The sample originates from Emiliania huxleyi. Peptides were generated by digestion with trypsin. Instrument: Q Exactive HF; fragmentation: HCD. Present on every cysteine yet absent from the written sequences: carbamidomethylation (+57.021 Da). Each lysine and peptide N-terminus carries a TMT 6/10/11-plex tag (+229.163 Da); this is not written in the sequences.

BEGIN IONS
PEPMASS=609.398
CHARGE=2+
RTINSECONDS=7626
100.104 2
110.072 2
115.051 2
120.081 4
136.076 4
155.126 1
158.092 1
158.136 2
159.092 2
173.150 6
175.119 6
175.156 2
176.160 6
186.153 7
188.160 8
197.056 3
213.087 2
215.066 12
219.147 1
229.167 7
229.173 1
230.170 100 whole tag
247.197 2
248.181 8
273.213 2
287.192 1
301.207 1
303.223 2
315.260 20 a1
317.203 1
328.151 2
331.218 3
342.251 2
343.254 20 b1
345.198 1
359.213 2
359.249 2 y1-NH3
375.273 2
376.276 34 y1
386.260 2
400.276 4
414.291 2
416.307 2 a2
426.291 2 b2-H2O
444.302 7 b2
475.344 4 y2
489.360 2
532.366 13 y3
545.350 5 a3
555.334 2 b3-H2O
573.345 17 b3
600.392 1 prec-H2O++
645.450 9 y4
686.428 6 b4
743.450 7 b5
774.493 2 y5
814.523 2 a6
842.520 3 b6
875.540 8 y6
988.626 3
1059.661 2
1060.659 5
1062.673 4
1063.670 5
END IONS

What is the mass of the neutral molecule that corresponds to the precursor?
It comes to 1216.781 Da, via (m/z − 1.00728) × 2.

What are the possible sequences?
LTELGVK
Confidence: probable
Alternative assignments: ITELGVK - outside chance